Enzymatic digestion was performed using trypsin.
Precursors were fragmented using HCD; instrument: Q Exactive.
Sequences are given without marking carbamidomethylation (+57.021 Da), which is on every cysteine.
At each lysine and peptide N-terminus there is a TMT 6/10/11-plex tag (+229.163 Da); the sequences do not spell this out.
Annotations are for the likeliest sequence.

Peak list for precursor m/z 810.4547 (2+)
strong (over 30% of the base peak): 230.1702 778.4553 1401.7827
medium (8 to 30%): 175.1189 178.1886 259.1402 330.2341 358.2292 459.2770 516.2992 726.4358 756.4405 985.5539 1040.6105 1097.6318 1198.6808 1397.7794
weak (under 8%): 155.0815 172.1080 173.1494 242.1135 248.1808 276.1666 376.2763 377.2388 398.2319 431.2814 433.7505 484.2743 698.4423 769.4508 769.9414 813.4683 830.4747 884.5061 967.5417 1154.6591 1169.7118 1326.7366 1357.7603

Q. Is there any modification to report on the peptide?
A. Yes, it has oxidation on M11.

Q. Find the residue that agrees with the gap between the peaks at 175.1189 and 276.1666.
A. The spacing of 101.0477 matches threonine (T), whose residue mass is 101.0477.

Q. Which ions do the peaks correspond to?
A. 175.12 y1 +R, 276.17 y2 +T, 358.23 b1 +Q, 459.28 b2 +T, 516.30 b3 +G, 726.44 b5 +PI, 813.47 b6 +S, 884.51 b7 +A, 985.55 b8 +T, 259.14 y2-17, 830.47 y8-64, 1040.61 y10-64, 1097.63 y11-64, 1198.68 y12-64, 967.54 b8-18, 1326.74 b11-18, 330.23 a1, 431.28 a2, 698.44 a5, 778.46 prec-64^2+, 230.17 intact tag

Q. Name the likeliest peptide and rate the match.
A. QTGPISATLVM[Oxidation]TR
How sure: 99%